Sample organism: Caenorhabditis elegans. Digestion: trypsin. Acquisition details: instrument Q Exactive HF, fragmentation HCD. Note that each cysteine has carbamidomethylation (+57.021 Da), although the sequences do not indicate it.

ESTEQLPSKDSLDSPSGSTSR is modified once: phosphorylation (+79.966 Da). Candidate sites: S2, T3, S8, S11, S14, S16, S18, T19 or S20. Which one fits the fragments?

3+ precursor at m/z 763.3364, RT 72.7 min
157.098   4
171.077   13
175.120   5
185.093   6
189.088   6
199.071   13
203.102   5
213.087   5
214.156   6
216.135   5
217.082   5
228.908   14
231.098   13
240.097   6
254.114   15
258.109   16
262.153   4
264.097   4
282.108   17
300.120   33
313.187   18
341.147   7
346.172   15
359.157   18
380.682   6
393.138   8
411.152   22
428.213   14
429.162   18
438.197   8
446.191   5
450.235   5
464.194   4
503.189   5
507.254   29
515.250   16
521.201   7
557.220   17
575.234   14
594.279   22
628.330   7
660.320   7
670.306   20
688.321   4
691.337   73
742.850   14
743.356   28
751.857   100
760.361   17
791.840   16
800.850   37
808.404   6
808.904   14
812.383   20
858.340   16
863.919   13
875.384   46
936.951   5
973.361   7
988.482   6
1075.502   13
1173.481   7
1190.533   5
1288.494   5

The peptide is ESTEQLPSKDSLDS[Phospho]PSGSTSR; the site is S14. There is a fit between y6 at 594.279 and y7 at 691.337 and S14, and none between y6 at 594.279 and y7 at 691.337 and S16. The fragment evidence, y8 at 858.340 and y9 at 973.361, agrees with S14 but not with S11. Putting the modification on S14 matches y5 at 507.254, y6 at 594.279 and y7 at 691.337; putting it on S18 does not.

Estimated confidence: 0.99
Matched peaks: 157.098 internal PS-CO; 175.120 y1; 185.093 internal PS; 189.088 a2; 199.071 b2-H2O; 203.102 internal TE-CO; 213.087 internal TE-H2O; 216.135 internal SK; 217.082 b2; 231.098 internal TE; 240.097 internal EQ-H2O; 258.109 internal EQ; 262.153 y2; 300.120 b3-H2O; 313.187 internal PSK; 341.147 internal TEQ-H2O; 346.172 y7^2; 359.157 internal TEQ; 380.682 y8-H3PO4^2; 428.213 internal PSKD; 429.162 b4-H2O; 438.197 y9-H3PO4^2; 446.191 internal STEQ; 450.235 y4; 507.254 y5; 515.250 internal PSKDS; 557.220 b5-H2O; 575.234 b5; 594.279 y6; 628.330 internal PSKDSL; 660.320 a6; 670.306 b6-H2O; 688.321 b6; 691.337 y7; 751.857 y15-H3PO4^2; 760.361 y8-H3PO4; 791.840 y15-H2O^2; 800.850 y15^2; 808.404 y16-H3PO4^2; 858.340 y8; 875.384 y9-H3PO4; 936.951 y18-H3PO4^2; 973.361 y9; 988.482 y10-H3PO4; 1075.502 y11-H3PO4; 1173.481 y11; 1190.533 y12-H3PO4; 1288.494 y12